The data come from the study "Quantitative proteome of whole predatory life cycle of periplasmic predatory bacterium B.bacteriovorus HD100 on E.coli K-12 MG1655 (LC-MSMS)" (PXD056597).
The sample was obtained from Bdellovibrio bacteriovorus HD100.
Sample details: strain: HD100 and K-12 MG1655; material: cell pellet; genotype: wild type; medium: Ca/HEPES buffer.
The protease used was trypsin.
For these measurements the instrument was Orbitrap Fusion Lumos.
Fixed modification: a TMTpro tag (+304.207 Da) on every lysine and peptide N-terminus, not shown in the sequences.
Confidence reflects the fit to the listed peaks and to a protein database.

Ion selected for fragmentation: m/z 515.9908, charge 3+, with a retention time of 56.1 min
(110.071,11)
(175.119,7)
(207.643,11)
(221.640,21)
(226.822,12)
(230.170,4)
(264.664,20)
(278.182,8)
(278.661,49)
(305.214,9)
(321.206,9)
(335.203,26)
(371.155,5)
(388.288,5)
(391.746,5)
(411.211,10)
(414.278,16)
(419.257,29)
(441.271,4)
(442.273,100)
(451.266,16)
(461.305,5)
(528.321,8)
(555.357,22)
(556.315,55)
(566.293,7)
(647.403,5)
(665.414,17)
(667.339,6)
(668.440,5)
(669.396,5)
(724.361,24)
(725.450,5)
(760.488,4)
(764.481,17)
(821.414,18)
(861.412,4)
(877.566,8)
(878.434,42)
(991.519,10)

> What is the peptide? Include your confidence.
NHLIVKDV (confidence 99%)

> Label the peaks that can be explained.
665.414: y3, 764.481: y4, 877.566: y5, 419.257: b1, 556.315: b2, 278.661: b2²⁺, 669.396: b3, 335.203: b3²⁺, 391.746: b4²⁺, 647.403: y3-H2O, 555.357: y7-H2O²⁺, 528.321: a2, 760.488: IVKD internal, 110.071: Imm-H, 305.214: tag ion
Further peaks fit a co-eluting peptide: HLLGPGTDIYR (3+), giving 175.119: y1, 451.266: y3, 566.293: y4, 667.339: y5, 668.440: b3, 724.361: y6, 821.414: y7, 878.434: y8, 991.519: y9